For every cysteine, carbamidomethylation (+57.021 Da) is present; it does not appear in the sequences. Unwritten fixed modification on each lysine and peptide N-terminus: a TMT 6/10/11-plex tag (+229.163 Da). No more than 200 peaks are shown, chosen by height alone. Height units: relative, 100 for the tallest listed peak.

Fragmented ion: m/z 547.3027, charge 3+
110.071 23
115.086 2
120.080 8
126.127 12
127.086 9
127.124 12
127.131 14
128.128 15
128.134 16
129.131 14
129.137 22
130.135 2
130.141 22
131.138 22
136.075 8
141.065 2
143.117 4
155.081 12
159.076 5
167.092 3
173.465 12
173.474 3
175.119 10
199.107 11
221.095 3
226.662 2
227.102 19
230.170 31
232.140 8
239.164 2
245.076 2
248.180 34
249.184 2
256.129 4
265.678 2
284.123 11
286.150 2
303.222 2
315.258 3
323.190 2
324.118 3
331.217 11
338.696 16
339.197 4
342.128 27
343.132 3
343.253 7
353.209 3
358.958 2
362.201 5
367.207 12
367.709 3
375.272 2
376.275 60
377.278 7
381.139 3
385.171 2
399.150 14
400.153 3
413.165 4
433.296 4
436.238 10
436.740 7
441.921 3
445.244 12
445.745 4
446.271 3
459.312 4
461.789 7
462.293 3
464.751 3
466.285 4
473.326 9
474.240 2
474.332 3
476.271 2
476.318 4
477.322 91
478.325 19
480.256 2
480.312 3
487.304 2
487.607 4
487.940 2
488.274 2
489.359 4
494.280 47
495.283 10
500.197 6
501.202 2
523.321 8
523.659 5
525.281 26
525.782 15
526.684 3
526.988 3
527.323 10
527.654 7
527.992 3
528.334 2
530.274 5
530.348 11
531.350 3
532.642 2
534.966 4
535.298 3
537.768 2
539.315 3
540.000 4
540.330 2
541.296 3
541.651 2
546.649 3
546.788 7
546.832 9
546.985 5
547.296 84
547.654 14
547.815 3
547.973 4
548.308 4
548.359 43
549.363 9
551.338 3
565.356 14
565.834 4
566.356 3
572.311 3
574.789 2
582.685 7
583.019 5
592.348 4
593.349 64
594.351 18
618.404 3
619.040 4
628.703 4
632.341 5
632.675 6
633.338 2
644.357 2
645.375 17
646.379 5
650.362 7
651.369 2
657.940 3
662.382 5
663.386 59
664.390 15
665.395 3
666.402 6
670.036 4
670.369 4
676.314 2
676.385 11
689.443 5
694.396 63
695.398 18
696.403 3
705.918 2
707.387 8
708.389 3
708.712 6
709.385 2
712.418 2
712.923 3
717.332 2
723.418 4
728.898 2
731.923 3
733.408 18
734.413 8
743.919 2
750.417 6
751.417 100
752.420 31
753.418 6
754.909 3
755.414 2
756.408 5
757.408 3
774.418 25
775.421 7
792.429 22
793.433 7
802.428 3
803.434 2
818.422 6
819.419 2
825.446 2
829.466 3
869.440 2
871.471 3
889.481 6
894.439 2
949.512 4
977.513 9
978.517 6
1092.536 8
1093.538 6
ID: TYVTGPEDATK
Conf.: 0.99
Alternative assignments: none
PTMs: only the fixed ones
Bond coverage: 10 of 10
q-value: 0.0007
Taxon: Chaetomium thermophilum
Precursor neutral mass: 1638.886 Da
Peak assignments: reporter ion (126.127), int. GP-CO (127.086), reporter ion (127.124), reporter ion (127.131), reporter ion (128.128), reporter ion (128.134), reporter ion (129.131), reporter ion (129.137), reporter ion (130.135), reporter ion (130.141), reporter ion (131.138), Y immonium (136.075), int. TG-H2O (141.065), int. GP (155.081), int. TG (159.076), int. PE-CO (199.107), int. PE (227.102), whole tag (230.170), y2(2+) (239.164), int. ED (245.076), int. TGP (256.129), y3-H2O(2+) (265.678), int. GPE (284.123), a1 (303.222), y4-H2O(2+) (323.190), int. PED-H2O (324.118), b1 (331.217), int. PED (342.128), int. PED 13C (343.132), y1 (376.275), y1 13C (377.278), int. TGPE (385.171), int. GPED (399.150), int. GPED 13C (400.153), int. PEDA (413.165), y6-H2O(2+) (436.238), y6-H2O(2+) 13C (436.740), y6(2+) (445.244), y6(2+) 13C (445.745), y2-H2O (459.312), y7-H2O(2+) (464.751), a2 (466.285), b2-H2O (476.271), y2 (477.322), y2 13C (478.325), b2 (494.280), b2 13C (495.283), y3-H2O (530.348), y3-H2O 13C (531.350), prec-H2O(3+) (541.296), a3 (565.356), a3 13C (566.356), b3 (593.349), b3 13C (594.351), y4-H2O (645.375), y4-H2O 13C (646.379), y4 (663.386), y4 13C (664.390), y4 13C2 (665.395), a4 (666.402), b4-H2O (676.385), b4 (694.396), b4 13C (695.398), b4 13C2 (696.403), a5 (723.418), b5-H2O (733.408), b5-H2O 13C (734.413), b5 (751.417), b5 13C (752.420), b5 13C2 (753.418), y5-H2O (774.418), y5-H2O 13C (775.421), y5 (792.429), y5 13C (793.433), y6-H2O (871.471), y6 (889.481), a7 (949.512), b7 (977.513), b7 13C (978.517), b8 (1092.536), b8 13C (1093.538)

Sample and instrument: Origin (species): Thermochaetoides thermophila. The sample: strain: CGMCC 3.17990; material: mycelium; medium: CCM medium; time: 3 days growth; temperature: 30, 50 and 55 °C mixed in one TMT set; fraction: 11. The proteins had been digested by trypsin. For these measurements the instrument was Q Exactive Plus and fragmentation was done by HCD.